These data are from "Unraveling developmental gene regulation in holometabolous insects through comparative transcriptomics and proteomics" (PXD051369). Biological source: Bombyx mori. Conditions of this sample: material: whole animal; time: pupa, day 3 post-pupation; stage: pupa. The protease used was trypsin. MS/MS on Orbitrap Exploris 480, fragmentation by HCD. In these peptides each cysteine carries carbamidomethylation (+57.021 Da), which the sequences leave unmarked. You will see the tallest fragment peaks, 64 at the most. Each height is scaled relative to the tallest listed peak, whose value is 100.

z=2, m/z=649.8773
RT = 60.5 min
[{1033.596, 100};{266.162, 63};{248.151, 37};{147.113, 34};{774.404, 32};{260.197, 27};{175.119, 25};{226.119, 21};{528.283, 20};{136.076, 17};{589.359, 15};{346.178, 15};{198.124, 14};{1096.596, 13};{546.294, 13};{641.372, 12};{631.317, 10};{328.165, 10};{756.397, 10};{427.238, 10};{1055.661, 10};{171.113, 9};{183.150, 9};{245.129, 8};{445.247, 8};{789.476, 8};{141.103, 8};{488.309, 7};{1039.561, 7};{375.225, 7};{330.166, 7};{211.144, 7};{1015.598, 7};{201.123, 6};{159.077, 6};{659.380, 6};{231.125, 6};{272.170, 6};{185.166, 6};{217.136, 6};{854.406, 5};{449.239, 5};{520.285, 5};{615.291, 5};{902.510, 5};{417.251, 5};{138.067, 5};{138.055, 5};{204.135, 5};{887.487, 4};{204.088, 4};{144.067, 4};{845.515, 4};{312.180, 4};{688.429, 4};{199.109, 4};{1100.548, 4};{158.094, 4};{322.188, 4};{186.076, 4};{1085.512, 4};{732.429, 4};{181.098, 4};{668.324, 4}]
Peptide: HKPFTVTIDIK
Confidence in the match: 0.99
Mods: none | Monoisotopic mass: 1297.7394 Da | Matched intensity: 53% | Bonds covered: 8 of 10 | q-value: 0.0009 | Measured neutral mass: 1297.740 Da | Peptide ends: one end was not made by the enzyme | Order not fixed by the main ion series: H1-K2, P3-F4
Labelled peaks:
y1: 147.113
internal TV: 201.123
internal PF-CO: 217.136
internal PF: 245.129
b2-H2O: 248.151
y2: 260.197
b2: 266.162
internal PFT-H2O: 328.165
internal TID: 330.166
internal PFT: 346.178
y3: 375.225
internal PFTV: 445.247
internal FTVT: 449.239
y4: 488.309
b9^2: 520.285
internal PFTVT: 546.294
y5: 589.359
internal PFTVTI: 659.380
y6: 688.429
y7: 789.476
y9: 1033.596
b9: 1039.561